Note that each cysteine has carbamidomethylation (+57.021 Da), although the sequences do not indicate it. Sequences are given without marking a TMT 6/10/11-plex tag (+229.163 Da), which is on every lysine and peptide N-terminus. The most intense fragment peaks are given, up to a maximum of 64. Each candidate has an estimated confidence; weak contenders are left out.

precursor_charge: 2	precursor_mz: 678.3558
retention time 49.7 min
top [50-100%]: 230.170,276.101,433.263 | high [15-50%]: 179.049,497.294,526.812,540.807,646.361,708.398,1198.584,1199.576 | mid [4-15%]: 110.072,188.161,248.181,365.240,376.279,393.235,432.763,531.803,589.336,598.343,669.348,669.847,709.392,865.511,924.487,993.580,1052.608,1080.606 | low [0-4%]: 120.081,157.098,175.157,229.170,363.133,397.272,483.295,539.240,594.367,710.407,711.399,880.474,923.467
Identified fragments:
179.049 y1
276.101 y2
363.133 y3
393.235 b1
865.511 b3
993.580 b4
497.294 b4(2+)
1080.606 b5
540.807 b5(2+)
589.336 b6(2+)
531.803 b5-H2O(2+)
365.240 a1
1052.608 a5
669.348 parent-H2O(2+)
669.847 parent-NH3(2+)
230.170 cleaved tag
Leading candidate: YKDQSPC, probable, 95%
PTMs: only the fixed ones; Elemental formula: C53[13C]8H96N12[15N]2O18S; Calculated monoisotopic mass: 1354.6957 Da; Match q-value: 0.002; Precursor neutral mass: 1354.697 Da; Cleavage: one end was not made by the enzyme

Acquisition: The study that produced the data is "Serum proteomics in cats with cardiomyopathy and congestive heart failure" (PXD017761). The sample material stems from Felis catus. Conditions of this sample: material: serum. The digesting enzyme was trypsin. The data come from Q Exactive.